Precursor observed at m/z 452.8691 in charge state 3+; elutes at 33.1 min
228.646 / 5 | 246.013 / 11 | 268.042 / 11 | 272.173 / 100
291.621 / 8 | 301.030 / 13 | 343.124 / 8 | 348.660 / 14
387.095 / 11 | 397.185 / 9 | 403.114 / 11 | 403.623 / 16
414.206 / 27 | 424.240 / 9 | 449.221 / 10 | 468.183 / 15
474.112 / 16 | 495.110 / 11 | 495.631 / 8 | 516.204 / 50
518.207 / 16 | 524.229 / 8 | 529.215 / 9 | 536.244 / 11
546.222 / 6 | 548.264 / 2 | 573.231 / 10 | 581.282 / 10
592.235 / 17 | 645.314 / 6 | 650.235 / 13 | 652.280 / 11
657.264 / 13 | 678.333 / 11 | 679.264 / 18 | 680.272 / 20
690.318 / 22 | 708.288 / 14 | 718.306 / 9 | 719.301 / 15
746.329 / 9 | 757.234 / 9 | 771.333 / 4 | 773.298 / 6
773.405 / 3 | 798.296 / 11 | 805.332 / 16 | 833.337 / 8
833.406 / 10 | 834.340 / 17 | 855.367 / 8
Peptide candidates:
  DDERYPGHDPR - almost certain, 99%
Modified residues: none | Formula: C56H81N19O21 | Error: +0.0 ppm | Intensity explained: 28% | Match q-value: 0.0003 | Protein match: 2,3-bisphosphoglycerate-dependent phosphoglycerate mutase (gpmA, P62709) | Protein positions: 129-139 | Protein's organism: Escherichia coli | Observed mass: 1355.585 Da
Peaks accounted for:
ion	m/z
y2	272.173
b4	516.204
y5	581.282
y6	678.333
b5	679.264
b7	833.337

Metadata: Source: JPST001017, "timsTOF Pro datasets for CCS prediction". The origin of the sample is Escherichia coli. Tryptic digest of Escherichia coli proteins was fractionated by strong cation exchange (SCX) StageTips and measured on a trapped ion mobility instrument. The data serve to test a model that predicts peptide collision cross section (CCS) values. Recorded for this sample: run type: fraction series; extract: tryptic digest, SCX StageTip fractionation; fraction: SCX fraction 1. Digestion protease: trypsin. Data were collected on timsTOF Pro.